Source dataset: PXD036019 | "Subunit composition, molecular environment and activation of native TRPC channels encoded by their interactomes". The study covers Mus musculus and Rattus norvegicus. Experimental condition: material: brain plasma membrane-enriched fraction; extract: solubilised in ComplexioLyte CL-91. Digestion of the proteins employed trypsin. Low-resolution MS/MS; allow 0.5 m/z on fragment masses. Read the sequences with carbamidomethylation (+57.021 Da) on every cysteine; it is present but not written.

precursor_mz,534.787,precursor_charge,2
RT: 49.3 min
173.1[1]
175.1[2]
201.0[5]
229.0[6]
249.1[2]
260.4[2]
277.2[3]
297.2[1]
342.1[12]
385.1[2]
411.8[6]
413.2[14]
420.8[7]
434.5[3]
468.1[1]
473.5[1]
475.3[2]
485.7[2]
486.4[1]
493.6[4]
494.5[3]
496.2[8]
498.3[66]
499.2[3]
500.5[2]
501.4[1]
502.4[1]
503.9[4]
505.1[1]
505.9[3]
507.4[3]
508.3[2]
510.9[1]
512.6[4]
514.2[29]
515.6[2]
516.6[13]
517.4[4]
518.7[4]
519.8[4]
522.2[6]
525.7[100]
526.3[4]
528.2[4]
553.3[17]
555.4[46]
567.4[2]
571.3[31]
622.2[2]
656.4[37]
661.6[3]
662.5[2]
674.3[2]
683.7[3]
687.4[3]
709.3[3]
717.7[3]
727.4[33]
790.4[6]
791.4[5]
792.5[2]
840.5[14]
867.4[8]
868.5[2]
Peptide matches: {"DLLATGPPER": "99%"}
PTMs: none | Measured neutral mass: 1067.559 Da
What each peak is:
498.3 → y4
555.4 → y5
656.4 → y6
727.4 → y7
840.5 → y8
420.8 → y8++
229.0 → b2
342.1 → b3
413.2 → b4
514.2 → b5
571.3 → b6
709.3 → y7-H2O
496.2 → b5-H2O
553.3 → b6-H2O
201.0 → a2
525.7 → precursor-H2O++
499.2 → y4 M+1